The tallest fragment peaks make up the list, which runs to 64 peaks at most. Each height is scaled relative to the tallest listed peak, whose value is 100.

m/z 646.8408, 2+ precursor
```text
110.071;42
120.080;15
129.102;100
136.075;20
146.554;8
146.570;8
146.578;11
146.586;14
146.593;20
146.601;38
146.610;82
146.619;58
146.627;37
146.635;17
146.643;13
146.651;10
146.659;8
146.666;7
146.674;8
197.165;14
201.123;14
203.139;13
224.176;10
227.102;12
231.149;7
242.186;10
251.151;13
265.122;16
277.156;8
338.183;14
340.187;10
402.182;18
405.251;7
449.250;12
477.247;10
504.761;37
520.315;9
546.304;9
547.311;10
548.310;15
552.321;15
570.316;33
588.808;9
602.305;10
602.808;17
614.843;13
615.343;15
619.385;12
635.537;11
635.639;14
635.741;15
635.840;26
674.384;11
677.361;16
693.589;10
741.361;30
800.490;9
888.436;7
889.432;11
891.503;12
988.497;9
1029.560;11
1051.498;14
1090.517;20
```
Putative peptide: KLYFPELHM(+15.99)V [99%]
Mods: oxidation on M9
Molecular formula: C62H93N13O15S
Intensity explained: 25%
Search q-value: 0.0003
Species: Homo sapiens
Assignments:
110.071,immonium H
741.361,y6
136.075,immonium Y
402.182,y3
265.122,y2
677.361,y6-64
615.343,precursor-64^2+i
120.080,immonium F
552.321,b4
338.183,y3-64
1051.498,y8
201.123,y2-64
614.843,precursor-64^2
891.503,b7
242.186,b2
224.176,b2-18
405.251,b3
888.436,y7

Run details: The sample under study is from Homo sapiens. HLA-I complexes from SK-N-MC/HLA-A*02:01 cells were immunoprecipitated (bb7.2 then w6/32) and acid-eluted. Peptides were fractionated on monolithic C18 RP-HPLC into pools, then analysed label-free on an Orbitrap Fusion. Sample details: run type: fraction series; strain: SK-N-MC expressing HLA-A*02:01; material: cells; health: Ewing sarcoma; treatment: interferon gamma; dose: 100 IU/mL; time: 24 h; extract: HLA class I peptides (bb7.2 immunoprecipitation); fraction: 4. The experiment did not involve protease digestion of the sample. Spectra were recorded on Orbitrap Fusion using HCD fragmentation.